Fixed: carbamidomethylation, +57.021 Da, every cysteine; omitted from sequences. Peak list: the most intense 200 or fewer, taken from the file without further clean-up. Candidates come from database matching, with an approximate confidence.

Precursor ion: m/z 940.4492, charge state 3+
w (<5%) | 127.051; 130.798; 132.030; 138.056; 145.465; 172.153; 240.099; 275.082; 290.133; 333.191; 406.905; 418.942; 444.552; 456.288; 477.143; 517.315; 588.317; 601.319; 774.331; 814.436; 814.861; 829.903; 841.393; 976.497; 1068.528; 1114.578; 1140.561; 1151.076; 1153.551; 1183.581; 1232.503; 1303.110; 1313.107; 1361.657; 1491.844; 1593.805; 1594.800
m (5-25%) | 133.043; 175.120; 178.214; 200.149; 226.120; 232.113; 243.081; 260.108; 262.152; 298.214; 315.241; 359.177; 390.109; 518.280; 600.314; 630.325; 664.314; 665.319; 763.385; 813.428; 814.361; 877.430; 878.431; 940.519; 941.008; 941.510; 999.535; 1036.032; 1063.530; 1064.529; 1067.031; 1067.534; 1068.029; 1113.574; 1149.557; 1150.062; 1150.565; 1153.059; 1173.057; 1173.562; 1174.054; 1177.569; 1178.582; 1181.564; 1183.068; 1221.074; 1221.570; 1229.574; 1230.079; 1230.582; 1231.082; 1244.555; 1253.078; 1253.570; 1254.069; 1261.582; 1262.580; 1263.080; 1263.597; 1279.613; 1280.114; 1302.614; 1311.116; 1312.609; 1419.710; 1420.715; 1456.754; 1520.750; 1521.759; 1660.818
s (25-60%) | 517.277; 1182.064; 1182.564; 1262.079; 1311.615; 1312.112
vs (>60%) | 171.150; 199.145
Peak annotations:
ion	m/z
y1	175.12
y2	262.15
y3	333.19
y5	517.28
y6	664.31
y7	763.39
y8	877.43
y9	976.50
y10	1063.53
y11	1177.57
y13	1419.71
y14	1520.75
y20++	1067.03
y22++	1153.06
y23++	1181.56
y24++	1261.58
y24+++	841.39
y25++	1311.12
b2	199.15
b3	298.21
b25++	1279.61
y6-CH4SO	600.31
y8-CH4SO	813.43
y10-CH4SO	999.54
y11-CH4SO	1113.57
y14-CH4SO	1456.75
y15-CH4SO	1593.81
y23-CH4SO++	1149.56
y23-NH3++	1173.06
y24-CH4SO++	1229.57
y24-NH3++	1253.08
y25-NH3++	1302.61
a2	171.15
internal VC-CO	232.11
internal VC	260.11
internal CGG	275.08
internal VVC	359.18
internal CGGD	390.11
Imm-C(cam)	133.04
a2 13C	172.15
b2 13C	200.15
y5 13C	518.28
y6-CH4SO 13C	601.32
y6 13C	665.32
y8-CH4SO 13C	814.44
y8 13C	878.43
y10 13C	1064.53
y20++ 13C	1067.53
y20++ 13C2	1068.03
y20++ 13C3	1068.53
y11-CH4SO 13C	1114.58
y23-CH4SO++ 13C	1150.06
y23-CH4SO++ 13C2	1150.57
y23-CH4SO++ 13C3	1151.08
y22++ 13C	1153.55
y23-NH3++ 13C	1173.56
y23-NH3++ 13C2	1174.05
y11 13C	1178.58
y23++ 13C	1182.06
y23++ 13C2	1182.56
y23++ 13C3	1183.07
y24-CH4SO++ 13C	1230.08
y24-CH4SO++ 13C2	1230.58
y24-CH4SO++ 13C3	1231.08
y24-NH3++ 13C	1253.57
y24-NH3++ 13C2	1254.07
y24++ 13C	1262.08
y24++ 13C2	1262.58
y24++ 13C3	1263.08
b25++ 13C	1280.11
y25-NH3++ 13C	1303.11
y25++ 13C	1311.62
y25++ 13C2	1312.11
y25++ 13C3	1312.61
y13 13C	1420.72
y14 13C	1521.76
y15-CH4SO 13C	1594.80
Ranking:
* VVVCGGDSTSSLHTELNSVNVM[+15.9949]PSASR [0.99]
Modified residues: oxidation on M22; Formula: C114H191N35O44S2; Taxon: Homo sapiens; Observed mass: 2818.326 Da; Order taken from the database: G6-D7, S8-H13, E15-L16, P23-S24

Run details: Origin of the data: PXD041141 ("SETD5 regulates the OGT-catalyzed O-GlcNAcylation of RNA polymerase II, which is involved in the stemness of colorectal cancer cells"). The sample derives from Homo sapiens. The study asks how SETD5 drives stemness of colorectal cancer cells and whether it mediates OGT-catalyzed O-GlcNAcylation of RNA polymerase II. For mass spectrometry, Flag-tagged SETD5 was expressed in HEK293T cells together with OGT under OGA inhibitor (Thiamet-G) treatment, immunoprecipitated, and gel-digested to map its O-GlcNAcylation sites. The sample: strain: HEK293T; material: cells, anti-FLAG immunoprecipitate (SETD5 gel band); genotype: Flag-SETD5 and OGT overexpression; treatment: Thiamet-G (OGA inhibitor); extract: anti-FLAG immunoprecipitation, in-gel tryptic digest. The enzyme used for digestion was trypsin. Peptides were fragmented with HCD and the spectra were recorded on Orbitrap Fusion Lumos.